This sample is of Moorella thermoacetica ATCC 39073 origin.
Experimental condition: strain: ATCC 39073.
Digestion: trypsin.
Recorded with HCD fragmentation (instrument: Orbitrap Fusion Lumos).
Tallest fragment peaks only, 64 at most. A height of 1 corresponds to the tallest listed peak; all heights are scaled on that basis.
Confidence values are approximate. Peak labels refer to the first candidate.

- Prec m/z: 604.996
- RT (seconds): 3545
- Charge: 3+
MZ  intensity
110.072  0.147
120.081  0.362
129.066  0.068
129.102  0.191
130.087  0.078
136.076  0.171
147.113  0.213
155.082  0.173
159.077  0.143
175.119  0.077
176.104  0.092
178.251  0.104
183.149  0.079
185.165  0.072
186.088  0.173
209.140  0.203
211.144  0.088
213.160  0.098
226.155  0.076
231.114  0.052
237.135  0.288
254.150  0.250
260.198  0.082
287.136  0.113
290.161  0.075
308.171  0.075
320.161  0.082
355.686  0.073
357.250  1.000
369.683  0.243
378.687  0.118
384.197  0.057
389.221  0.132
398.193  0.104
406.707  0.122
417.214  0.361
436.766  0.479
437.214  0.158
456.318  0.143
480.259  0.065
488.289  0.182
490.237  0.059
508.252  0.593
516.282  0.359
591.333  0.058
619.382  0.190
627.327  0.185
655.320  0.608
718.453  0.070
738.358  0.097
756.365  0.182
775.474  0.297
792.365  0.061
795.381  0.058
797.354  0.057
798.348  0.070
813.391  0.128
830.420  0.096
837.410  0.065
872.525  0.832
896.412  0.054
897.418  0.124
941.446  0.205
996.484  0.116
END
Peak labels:
147.11,y1 +K
260.20,y2 +L
357.25,y3 +P
456.32,y4 +V
619.38,y5 +Y
718.45,y6 +V
775.47,y7 +G
872.53,y8 +P
436.77,y8²⁺
237.14,b2 +HV
308.17,b3 +A
437.21,b4 +E
508.25,b5 +A
655.32,b6 +F
756.37,b7 +T
378.69,b7²⁺
813.39,b8 +G
941.45,b9 +Q
129.10,y1-H2O
130.09,y1-NH3
290.16,b3-H2O
490.24,b5-H2O
738.36,b7-H2O
369.68,b7-H2O²⁺
795.38,b8-H2O
398.19,b8-H2O²⁺
209.14,a2
480.26,a5
627.33,a6
155.08,internal-PG
159.08,internal-TG
183.15,internal-PL-CO
186.09,internal-GQ
211.14,internal-PL
254.15,internal-PGV
287.14,internal-TGQ
320.16,internal-AFT
417.21,internal-PGVY
516.28,internal-PGVYV
110.07,imm H
120.08,imm F
136.08,imm Y
First choice: HVAEAFTGQPGVYVPLK
How sure: confident
Mods: none
Explained intensity: 83%
Backbone bonds with an ion: 15 of 16
Neutral mass: 1811.966 Da
Peptide ends: one end was not made by the enzyme